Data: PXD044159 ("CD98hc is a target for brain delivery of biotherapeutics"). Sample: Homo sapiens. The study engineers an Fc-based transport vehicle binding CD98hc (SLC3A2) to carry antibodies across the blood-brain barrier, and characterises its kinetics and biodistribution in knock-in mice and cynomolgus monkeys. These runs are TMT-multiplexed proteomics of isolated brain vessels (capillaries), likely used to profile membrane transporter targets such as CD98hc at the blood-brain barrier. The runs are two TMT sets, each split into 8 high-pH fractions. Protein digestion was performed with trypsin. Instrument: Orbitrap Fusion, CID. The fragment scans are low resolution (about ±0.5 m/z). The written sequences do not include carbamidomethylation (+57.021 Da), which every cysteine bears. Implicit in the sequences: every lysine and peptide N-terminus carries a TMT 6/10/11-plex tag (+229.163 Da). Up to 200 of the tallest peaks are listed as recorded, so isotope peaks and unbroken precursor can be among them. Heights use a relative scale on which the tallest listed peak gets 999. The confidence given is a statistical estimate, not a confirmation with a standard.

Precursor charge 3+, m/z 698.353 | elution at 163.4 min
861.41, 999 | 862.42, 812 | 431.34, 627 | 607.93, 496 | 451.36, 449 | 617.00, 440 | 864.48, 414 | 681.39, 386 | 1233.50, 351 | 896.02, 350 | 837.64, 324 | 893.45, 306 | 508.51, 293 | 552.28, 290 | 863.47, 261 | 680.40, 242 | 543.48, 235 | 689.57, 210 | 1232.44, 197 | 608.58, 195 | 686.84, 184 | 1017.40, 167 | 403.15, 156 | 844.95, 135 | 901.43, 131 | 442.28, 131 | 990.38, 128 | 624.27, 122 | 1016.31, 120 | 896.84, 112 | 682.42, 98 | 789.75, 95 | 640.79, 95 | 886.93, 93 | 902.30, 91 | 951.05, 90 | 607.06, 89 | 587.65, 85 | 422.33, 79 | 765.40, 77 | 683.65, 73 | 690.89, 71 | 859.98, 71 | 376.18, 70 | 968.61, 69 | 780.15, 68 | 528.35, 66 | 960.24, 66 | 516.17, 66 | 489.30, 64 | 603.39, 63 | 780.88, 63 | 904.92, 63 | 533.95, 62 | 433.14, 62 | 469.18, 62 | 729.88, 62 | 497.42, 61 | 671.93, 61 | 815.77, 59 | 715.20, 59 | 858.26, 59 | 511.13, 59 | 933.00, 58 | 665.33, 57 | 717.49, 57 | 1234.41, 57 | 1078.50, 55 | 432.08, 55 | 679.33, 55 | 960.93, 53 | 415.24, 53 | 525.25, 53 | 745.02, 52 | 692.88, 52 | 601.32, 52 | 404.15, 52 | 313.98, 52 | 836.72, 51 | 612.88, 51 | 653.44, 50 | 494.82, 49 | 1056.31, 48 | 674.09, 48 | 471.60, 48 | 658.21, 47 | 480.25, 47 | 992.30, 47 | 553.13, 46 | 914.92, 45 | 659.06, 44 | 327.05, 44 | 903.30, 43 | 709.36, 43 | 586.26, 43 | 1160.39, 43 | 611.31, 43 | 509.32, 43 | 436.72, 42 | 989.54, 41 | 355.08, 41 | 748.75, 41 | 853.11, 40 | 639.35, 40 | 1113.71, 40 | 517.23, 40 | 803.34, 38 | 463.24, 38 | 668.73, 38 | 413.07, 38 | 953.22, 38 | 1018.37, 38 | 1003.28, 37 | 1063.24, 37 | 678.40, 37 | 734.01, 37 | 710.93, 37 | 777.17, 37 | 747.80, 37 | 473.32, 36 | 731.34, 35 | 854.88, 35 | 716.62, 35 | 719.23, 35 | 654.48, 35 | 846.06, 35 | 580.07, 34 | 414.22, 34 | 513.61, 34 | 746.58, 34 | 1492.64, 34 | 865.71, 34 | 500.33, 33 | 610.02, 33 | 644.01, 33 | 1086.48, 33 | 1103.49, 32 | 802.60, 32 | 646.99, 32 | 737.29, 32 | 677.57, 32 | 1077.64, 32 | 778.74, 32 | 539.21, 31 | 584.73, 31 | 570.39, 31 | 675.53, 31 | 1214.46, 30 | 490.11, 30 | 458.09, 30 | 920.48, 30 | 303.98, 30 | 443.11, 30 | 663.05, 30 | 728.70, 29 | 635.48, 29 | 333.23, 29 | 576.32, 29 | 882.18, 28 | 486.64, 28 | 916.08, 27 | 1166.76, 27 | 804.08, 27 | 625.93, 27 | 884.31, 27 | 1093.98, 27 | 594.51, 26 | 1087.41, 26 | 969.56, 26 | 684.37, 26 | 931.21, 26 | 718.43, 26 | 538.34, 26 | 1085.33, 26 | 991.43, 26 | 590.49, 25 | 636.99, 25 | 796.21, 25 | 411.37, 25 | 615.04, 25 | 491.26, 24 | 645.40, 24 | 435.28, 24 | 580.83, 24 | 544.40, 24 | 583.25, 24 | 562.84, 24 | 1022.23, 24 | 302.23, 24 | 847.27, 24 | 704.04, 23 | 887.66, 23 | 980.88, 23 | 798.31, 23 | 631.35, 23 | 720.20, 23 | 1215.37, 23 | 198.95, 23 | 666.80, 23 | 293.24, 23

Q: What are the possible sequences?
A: ALEDGWDSEPFTLVER
Est. probability: 99%

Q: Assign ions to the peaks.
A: 861.41 y7 | 431.34 y7^2+ | 607.93 b9-H2O^2+ | 451.36 b6^2+ | 617.00 b9^2+ | 552.28 b8^2+ | 689.57 y11^2+ | 1232.44 b9 | 403.15 y3 | 901.43 b6 | 990.38 y8 | 1016.31 b7 | 789.75 b12^2+ | 886.93 b14-H2O^2+ or b14-NH3^2+ | 902.30 b6 13C | 951.05 b15-H2O^2+ | 587.65 y10-H2O^2+ | 404.15 y3 13C | 658.21 b4 | 1103.49 b8 | 991.43 y8 13C

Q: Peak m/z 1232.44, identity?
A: The ion at m/z 1232.44 is b9, corresponding to the first 9 residues (ALEDGWDSE), charge 1+.

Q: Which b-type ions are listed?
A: b4, b6, b7, b8, b9 and b12.

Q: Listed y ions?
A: y3, y7, y8 and y11.

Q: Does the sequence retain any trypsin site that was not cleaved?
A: No.